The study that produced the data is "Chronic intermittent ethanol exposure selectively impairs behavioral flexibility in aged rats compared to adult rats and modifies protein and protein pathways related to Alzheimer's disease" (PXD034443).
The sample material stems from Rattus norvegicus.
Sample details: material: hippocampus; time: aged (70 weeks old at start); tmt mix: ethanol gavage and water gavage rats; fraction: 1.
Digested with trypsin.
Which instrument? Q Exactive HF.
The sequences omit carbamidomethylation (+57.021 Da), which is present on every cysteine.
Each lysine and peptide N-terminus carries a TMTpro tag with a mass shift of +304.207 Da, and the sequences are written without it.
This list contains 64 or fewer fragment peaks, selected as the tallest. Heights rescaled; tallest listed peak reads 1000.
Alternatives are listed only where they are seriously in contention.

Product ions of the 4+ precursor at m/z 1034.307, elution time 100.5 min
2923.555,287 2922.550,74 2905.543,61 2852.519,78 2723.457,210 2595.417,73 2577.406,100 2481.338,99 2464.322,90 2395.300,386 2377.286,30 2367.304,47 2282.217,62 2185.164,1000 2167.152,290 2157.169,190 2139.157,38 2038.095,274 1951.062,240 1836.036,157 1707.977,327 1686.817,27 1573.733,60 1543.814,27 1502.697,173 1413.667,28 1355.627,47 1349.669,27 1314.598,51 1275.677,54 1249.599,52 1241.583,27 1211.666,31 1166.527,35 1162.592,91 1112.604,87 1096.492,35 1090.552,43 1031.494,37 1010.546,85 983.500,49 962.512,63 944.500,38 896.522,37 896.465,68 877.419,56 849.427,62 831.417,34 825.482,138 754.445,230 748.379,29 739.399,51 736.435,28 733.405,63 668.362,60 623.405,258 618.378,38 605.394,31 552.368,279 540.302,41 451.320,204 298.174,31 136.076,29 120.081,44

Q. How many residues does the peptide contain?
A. Its length is 30 residues.

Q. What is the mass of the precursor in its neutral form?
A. 4133.199 Da, where the mass equals 4 times (m/z − 1.00728).

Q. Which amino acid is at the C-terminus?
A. Lysine (K)

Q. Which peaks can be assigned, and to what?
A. 451.320: y1 +K; 552.368: y2 +T; 623.405: y3 +A; 754.445: y4 +M; 825.482: y5 +A; 896.522: y6 +A; 1112.604: y8 +TD; 1211.666: y9 +V; 748.379: b4; 849.427: b5 +T; 962.512: b6 +I; 1162.592: b8 +EA; 1275.677: b9 +L; 1707.977: b10 +K; 1836.036: b11 +Q; 1951.062: b12 +D; 2038.095: b13 +S; 2185.164: b14 +F; 2282.217: b15 +P; 2395.300: b16 +I; 2595.417: b18 +SL; 2852.519: b20 +EQ; 2923.555: b21 +A; 605.394: y3-H2O; 736.435: y4-H2O; 831.417: b5-H2O; 944.500: b6-H2O; 1010.546: b13-H2O++; 2167.152: b14-H2O; 2377.286: b16-H2O; 2464.322: b17-H2O; 2577.406: b18-H2O; 2905.543: b21-H2O; 2157.169: a14; 2367.304: a16; 298.174: PIS internal; 540.302: PISLE internal; 668.362: PISLEQ internal; 120.081: imm(F)

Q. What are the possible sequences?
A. GEEQTIEALKQDSFPISLEQAVTDAAMATK
P(correct): 99%